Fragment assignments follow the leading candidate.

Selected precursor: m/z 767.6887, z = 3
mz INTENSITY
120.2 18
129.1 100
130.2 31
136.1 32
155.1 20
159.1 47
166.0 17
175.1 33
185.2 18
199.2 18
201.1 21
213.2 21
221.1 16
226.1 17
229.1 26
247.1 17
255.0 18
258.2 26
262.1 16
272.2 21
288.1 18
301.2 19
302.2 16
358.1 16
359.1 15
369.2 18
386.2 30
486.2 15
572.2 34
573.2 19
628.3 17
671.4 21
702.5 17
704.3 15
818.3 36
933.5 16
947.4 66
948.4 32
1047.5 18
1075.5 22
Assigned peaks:
- 175.1: y1 +R
- 272.2: y2 +P
- 386.2: y3 +N
- 572.2: y4 +W
- 671.4: y5 +V
- 818.3: y6 +F
- 947.4: y7 +E
- 1075.5: y8 +K
- 255.0: y2-NH3
- 369.2: y3-NH3
- 358.1: b4-H3PO4
- 486.2: b5-H3PO4
- 159.1: Imm-W
- 948.4: y7 M+1
Peptide call: KS(+79.97)CGQVVEEWKEFVWNPR
Assignment confidence: high, 99%
Calculated monoisotopic mass: 2300.0449 Da | Precursor mass error: -0.3 ppm | Cleavages seen: 8 of 17 | From protein: Sodium/potassium-transporting ATPase subunit beta-2 (Atp1b2, P14231) | Location: 8-25 | Measured neutral mass: 2300.044 Da | Order not fixed by the main ion series: K1-W10

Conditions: The sample originates from Mus musculus. The sample: material: spinal cord lysate; extract: SDS-PAGE gel slice, in-gel trypsin digest. MS/MS acquired on Orbitrap Fusion Lumos. Fragment m/z values are accurate only to about 0.5.